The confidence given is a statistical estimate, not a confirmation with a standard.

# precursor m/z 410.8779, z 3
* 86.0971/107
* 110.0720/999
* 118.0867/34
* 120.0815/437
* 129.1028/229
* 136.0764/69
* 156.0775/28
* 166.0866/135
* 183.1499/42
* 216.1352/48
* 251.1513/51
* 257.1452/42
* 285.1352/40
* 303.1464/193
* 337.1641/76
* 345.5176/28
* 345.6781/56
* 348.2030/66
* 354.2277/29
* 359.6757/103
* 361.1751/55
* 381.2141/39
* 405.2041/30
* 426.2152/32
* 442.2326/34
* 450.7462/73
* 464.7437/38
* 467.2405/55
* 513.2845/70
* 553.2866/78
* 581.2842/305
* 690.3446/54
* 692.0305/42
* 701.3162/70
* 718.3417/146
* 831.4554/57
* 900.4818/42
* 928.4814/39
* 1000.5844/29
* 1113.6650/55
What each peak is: 110.0720 -> Imm-H, 120.0815 -> Imm-F, 581.2842 -> b4, 303.1464 -> y2, 718.3417 -> b5, 166.0866 -> y1, 86.0971 -> Imm-L/I, 359.6757 -> b5++, 553.2866 -> a4, 513.2845 -> y4, 701.3162 -> b5-NH3, 136.0764 -> Imm-Y, 348.2030 -> internal HPL, 467.2405 -> b3, 690.3446 -> a5, 251.1513 -> internal LH, 900.4818 -> a7, 257.1452 -> y4++, 285.1352 -> y2-H2O, 928.4814 -> b7, 464.7437 -> b7++, 405.2041 -> precursor-NH3+++
Shortlist:
1. RFYNHPLHF - 99%
Modifications: none; Chemical formula: C60H79N17O12; Calculated mass: 1229.6094 Da; Precursor error: +2.0 ppm; Share of listed intensity explained: 76%; Bonds covered: 5 of 8; Protein: Metal transporter CNNM3 (CNNM3, Q8NE01); Measured neutral mass: 1229.612 Da

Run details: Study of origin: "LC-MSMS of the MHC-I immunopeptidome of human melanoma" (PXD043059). This one is from Homo sapiens. Sample details: extract: MHC class I immunoprecipitated peptides. Peptides analyzed as is, no protease digest. For these measurements the instrument was orbitrap.